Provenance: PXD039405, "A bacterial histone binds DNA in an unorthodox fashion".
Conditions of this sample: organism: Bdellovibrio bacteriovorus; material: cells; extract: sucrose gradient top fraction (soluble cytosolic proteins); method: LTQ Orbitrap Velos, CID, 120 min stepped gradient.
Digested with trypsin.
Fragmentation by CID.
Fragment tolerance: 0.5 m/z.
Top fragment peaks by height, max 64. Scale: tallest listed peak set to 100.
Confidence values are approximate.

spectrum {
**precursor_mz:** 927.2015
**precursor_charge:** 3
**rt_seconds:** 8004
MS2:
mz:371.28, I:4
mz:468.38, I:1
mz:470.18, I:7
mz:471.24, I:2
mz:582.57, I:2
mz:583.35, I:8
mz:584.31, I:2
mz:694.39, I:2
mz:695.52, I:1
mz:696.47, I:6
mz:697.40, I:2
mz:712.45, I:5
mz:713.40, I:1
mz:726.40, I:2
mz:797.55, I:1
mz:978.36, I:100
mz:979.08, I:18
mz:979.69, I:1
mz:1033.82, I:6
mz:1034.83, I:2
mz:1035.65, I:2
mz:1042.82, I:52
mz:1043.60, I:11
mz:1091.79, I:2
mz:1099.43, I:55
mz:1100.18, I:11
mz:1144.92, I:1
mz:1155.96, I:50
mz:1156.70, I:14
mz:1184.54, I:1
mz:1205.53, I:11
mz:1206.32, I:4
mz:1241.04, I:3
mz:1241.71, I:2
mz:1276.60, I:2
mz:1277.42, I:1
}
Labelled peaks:
y(17)++	978.36
y(18)++	1042.82
y(19)++	1099.43
y(20)++	1155.96
y(21)++	1205.53
y(22)++	1241.04
b(4)+	371.28
b(5)+	470.18
b(6)+	583.35
b(7)+	696.47
b(10)+	1035.65
y(18)-H2O++	1033.82
b(5)+ isotope	471.24
b(6)+ isotope	584.31
b(7)+ isotope	697.40
What it could be: {"DIAAVIIEPLPANYGLLVQRPEFLK": "90%"}
Modifications: none
Elemental formula: C131H211N31O35
Monoisotopic mass: 2778.5684 Da
Share of listed intensity explained: 78%
Protein match: Glutamate-1-semialdehyde 2,1-aminomutase (hemL, Q6MHT9)
Location: 199-223
Order taken from the database: D1-A3, P9-L10, P11-K25